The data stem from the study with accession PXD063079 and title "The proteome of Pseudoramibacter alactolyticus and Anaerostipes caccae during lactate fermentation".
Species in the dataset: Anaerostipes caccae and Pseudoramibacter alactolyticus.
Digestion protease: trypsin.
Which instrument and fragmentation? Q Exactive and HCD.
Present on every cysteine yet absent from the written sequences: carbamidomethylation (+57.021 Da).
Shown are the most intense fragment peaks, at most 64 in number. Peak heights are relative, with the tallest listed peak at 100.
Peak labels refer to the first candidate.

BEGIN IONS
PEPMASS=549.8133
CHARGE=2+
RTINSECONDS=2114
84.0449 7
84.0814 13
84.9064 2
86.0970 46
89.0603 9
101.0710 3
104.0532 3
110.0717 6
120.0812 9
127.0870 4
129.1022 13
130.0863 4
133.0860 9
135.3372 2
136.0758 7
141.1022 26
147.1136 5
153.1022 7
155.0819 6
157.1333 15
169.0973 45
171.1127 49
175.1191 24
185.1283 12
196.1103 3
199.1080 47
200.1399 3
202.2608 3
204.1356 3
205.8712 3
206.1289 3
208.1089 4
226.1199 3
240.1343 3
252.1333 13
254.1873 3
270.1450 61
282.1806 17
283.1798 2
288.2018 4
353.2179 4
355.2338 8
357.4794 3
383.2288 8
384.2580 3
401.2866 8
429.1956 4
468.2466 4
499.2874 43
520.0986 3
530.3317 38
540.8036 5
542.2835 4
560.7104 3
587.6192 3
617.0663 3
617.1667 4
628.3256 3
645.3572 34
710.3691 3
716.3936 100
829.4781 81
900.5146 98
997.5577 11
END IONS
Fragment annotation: 716.3936 = y6, 900.5146 = y8, 829.4781 = y7, 270.1450 = b3, 171.1127 = a2, 199.1080 = b2, 86.0970 = L/I immonium, 169.0973 = int. PA, 499.2874 = y9 2+, 530.3317 = y4, 645.3572 = y5, 141.1022 = int. PA-CO, 175.1191 = y1, 282.1806 = int. PAL, 157.1333 = int. AL-CO, 252.1333 = b3-H2O, 185.1283 = int. AL, 355.2338 = a4, 401.2866 = y3, 383.2288 = b4, 84.0449 = E-H2O immonium, 540.8036 = prec-H2O 2+, 288.2018 = y2, 429.1956 = int. LADE, 468.2466 = int. PALAD, 353.2179 = int. PALA, 384.2580 = y3-NH3, 628.3256 = y5-NH3
Possible peptides:
  TPALADELIR (confidence 0.99)
Mods: none; Precursor mass error: +3.6 ppm; Share of listed intensity explained: 82%; Bond coverage: 9 of 9; Protein match: D-alanine--D-alanine ligase (ddl, B0MEK8); Species: Anaerostipes caccae; Observed mass: 1097.612 Da; Residues whose order the peaks leave open: none